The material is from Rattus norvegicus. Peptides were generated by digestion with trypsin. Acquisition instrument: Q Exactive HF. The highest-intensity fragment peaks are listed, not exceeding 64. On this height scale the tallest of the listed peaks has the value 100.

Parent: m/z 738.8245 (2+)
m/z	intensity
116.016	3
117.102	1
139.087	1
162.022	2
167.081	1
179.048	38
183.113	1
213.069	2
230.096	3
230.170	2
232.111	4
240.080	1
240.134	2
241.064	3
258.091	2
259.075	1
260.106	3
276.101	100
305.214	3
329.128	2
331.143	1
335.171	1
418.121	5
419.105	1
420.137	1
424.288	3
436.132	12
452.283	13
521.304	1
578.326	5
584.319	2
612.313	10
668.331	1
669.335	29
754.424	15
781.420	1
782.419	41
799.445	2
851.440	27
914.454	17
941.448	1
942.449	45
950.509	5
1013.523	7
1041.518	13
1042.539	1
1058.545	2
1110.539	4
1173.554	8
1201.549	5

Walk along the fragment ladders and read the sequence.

The neutral mass of the precursor (m/z 738.8245, 2+) is 1475.634 Da.

y-ion series, C-terminus onward, starting at 19.018 (water plus a proton):
y1 179.048: +160.030 = C(+57.02)
y2 276.101: +97.053 = P
y3 436.132: +160.031 = C(+57.02)
From: last y ion; to: whole peptide (MH+); difference: 1040.51 = a stretch that the mass alone does not identify

b series read N-terminus first; origin at a proton (1.007):
b1 452.283: +451.276 = F with the terminal +304.21
b2 612.313: +160.030 = C(+57.02)
b3 669.335: +57.022 = G
b4 782.419: +113.084 = L/I
b5 942.449: +160.030 = C(+57.02)
b6 1041.518: +99.069 = V
b7 1201.549: +160.031 = C(+57.02)
MH+ - H2O - last b ion: 257.08 = perhaps C(+57.02) + P, or E + Q (order unknown)

Match: [TMTpro]-FC[Carbamidomethyl]GLC[Carbamidomethyl]VC[Carbamidomethyl]PC[Carbamidomethyl], calculated mass 1475.635 Da. The masses do not tell L from I, so that choice is not read from the ladders.

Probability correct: 99%
Identified fragments: 179.048 y1; 232.111 int(C[Carbamidomethyl]V-CO); 258.091 y2-H2O; 260.106 int(C[Carbamidomethyl]V); 276.101 y2; 305.214 whole tag; 331.143 int(C[Carbamidomethyl]GL); 418.121 y3-H2O; 420.137 int(C[Carbamidomethyl]VC[Carbamidomethyl]); 424.288 a1; 436.132 y3; 452.283 b1; 584.319 a2; 612.313 b2; 669.335 b3; 754.424 a4; 782.419 b4; 914.454 a5; 942.449 b5; 1013.523 a6; 1041.518 b6; 1173.554 a7; 1201.549 b7